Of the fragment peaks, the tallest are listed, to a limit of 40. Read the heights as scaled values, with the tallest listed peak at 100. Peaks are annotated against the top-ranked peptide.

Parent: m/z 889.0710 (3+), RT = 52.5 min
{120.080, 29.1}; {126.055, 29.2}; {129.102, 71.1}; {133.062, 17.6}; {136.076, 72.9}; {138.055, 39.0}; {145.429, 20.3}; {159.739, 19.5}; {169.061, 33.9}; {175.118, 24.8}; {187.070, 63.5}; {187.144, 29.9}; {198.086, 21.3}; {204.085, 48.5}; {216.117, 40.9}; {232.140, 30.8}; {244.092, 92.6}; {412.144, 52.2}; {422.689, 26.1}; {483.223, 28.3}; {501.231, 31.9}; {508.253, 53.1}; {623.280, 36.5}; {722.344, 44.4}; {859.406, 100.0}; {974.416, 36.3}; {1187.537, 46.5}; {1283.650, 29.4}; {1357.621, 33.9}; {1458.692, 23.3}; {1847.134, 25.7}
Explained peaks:
- y1 +R, 175.118
- y2 +G, 232.140
- y4 +FE, 508.253
- y5 +D, 623.280
- y6 +V, 722.344
- y7 +H, 859.406
- y10 +NVD, 1187.537
- y13 +TGI, 1458.692
- b2 +EG, 187.070
- b3 +G, 244.092
- b2-H2O, 169.061
- b5-H2O, 412.144
- Imm-F, 120.080
- Imm-Y, 136.076
Interpretation: EGGEGVDAYTIDTGINVDHVDFEGR
Certainty: highly likely, 90%
Modifications: none
Elemental formula: C113H169N31O44
Theoretical neutral mass: 2664.1940 Da
Precursor mass error: -1.0 ppm
Backbone bonds with an ion: 10 of 24

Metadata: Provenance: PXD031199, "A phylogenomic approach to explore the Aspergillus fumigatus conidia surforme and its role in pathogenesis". Conditions of this sample: material: conidial surface peptides (trypsin shaving); medium: potato dextrose agar. Proteolytic enzyme: trypsin. The peptides were measured on Q Exactive HF.